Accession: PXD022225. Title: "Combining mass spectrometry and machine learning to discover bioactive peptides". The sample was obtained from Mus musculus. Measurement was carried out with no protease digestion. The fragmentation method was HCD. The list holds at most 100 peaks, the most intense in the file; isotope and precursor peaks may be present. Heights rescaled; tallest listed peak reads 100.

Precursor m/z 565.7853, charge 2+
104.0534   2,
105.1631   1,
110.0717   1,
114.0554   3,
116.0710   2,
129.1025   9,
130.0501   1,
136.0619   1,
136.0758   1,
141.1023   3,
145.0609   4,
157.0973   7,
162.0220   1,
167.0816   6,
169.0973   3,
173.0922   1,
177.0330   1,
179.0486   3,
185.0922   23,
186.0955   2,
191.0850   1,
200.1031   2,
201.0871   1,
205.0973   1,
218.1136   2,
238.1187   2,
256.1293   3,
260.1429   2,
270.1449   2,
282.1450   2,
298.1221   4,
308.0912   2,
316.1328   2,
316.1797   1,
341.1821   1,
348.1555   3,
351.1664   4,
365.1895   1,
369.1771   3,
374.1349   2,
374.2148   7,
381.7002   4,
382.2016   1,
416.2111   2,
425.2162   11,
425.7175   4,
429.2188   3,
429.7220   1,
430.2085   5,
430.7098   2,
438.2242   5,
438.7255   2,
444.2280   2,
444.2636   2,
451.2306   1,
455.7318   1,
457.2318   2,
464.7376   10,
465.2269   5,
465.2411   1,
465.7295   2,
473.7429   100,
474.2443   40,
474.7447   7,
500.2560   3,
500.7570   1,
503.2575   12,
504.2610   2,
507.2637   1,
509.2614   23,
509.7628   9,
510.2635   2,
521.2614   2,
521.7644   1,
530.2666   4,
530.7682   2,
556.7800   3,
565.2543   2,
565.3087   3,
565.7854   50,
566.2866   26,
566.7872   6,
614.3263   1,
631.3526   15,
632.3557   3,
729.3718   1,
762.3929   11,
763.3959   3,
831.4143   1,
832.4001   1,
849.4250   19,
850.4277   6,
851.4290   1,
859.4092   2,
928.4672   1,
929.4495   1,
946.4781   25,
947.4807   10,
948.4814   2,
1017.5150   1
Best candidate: [Acetyl]-AAPSMKERQA (near certain)
Mods: acetylation on the N-terminus | Molecular formula: C46H79N15O16S | Theoretical neutral mass: 1129.5550 Da | Backbone bonds with an ion: 9 of 9 | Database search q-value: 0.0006 | From protein: Cytochrome c oxidase assembly factor 6 homolog (Coa6, Q8BGD8) | Residues: 2-11 | Species: Mus musculus | Neutral mass: 1129.556 Da | Residues whose order the peaks leave open: none
Peak assignments: y2 218.1136, y3 374.2148, y4 503.2575, y5 631.3526, y5++ 316.1797, y6 762.3929, y6++ 381.7002, y7 849.4250, y7++ 425.2162, y8 946.4781, y8++ 473.7429, y9 1017.5150, y9++ 509.2614, b1 114.0554, b2 185.0922, b3 282.1450, b4 369.1771, b8++ 457.2318, b9++ 521.2614, y2-H2O 200.1031, y2-NH3 201.0871, y5-NH3 614.3263, y7-H2O 831.4143, y7-NH3 832.4001, y7-H2O++ 416.2111, y8-H2O 928.4672, y8-NH3 929.4495, y8-H2O++ 464.7376, y8-NH3++ 465.2269, y9-H2O++ 500.2560, b2-H2O 167.0816, b4-H2O 351.1664, a2 157.0973, a4 341.1821, precursor-H2O++ 556.7800, precursor++ 565.7854, internal AP-CO 141.1023, internal AP 169.0973, internal APS-H2O 238.1187, internal APS 256.1293, internal MK 260.1429, internal PSM-H2O 298.1221, internal PSM 316.1328, internal PSMK 444.2280, internal PSMKER 729.3718, imm M 104.0534, b2 13C 186.0955, y6++ 13C 382.2016, y7++ 13C 425.7175, y8-H2O++ 13C 465.2411, y8-NH3++ 13C 465.7295, y8++ 13C 474.2443, y8++ 13C2 474.7447, y9-H2O++ 13C 500.7570, y4 13C 504.2610, y9++ 13C 509.7628, y9++ 13C2 510.2635, b9++ 13C 521.7644, precursor++ 13C 566.2866, precursor++ 13C2 566.7872, y5 13C 632.3557, y6 13C 763.3959, y7 13C 850.4277, y7 13C2 851.4290, y8 13C 947.4807, y8 13C2 948.4814